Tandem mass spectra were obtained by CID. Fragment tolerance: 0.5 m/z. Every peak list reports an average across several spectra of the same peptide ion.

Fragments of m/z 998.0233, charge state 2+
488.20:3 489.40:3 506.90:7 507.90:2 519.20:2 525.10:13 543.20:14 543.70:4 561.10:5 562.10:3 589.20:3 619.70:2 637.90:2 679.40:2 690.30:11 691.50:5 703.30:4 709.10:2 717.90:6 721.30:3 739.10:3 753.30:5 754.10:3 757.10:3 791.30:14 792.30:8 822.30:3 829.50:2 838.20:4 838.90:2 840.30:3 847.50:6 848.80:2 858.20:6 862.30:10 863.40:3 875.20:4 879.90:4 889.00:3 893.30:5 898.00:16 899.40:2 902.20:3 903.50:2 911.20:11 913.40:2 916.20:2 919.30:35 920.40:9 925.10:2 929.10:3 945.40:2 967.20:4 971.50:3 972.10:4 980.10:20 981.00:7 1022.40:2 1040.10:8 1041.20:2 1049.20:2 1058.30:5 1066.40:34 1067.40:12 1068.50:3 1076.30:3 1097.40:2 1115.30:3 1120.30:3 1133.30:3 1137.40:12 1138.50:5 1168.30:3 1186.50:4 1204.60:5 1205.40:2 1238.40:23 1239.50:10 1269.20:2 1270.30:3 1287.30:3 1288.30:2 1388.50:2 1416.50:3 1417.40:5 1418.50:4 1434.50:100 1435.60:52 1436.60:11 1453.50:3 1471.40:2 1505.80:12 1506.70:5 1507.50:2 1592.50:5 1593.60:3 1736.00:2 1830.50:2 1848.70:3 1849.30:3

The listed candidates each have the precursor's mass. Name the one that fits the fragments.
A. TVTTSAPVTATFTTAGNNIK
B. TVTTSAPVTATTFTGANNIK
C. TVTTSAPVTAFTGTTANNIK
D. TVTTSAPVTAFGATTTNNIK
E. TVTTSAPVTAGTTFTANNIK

D, peptide TVTTSAPVTAFGATTTNNIK. Matched b and y ions: 19 for A, 20 for B, 22 for C, 27 for D and 20 for E.

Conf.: 99%
Labelled peaks: 488.20 is y4, 589.20 is y5, 690.30 is y6, 791.30 is y7, 862.30 is y8, 919.30 is y9, 1066.40 is y10, 1137.40 is y11, 1238.40 is y12, 619.70 is y12++, 1434.50 is y14, 1505.80 is y15, 753.30 is y15++, 898.00 is y18++, 561.10 is b6, 1204.60 is b13, 1848.70 is b19, 543.20 is b6-H2O, 840.30 is b9-H2O, 911.20 is b10-H2O, 1186.50 is b13-H2O, 525.10 is y10-H2O++ or y10-NH3++, 792.30 is y7 isotope, 863.40 is y8 isotope, 920.40 is y9 isotope, 1067.40 is y10 isotope, 1138.50 is y11 isotope, 1205.40 is b13 isotope, 1239.50 is y12 isotope, 1435.60 is y14 isotope, 1506.70 is y15 isotope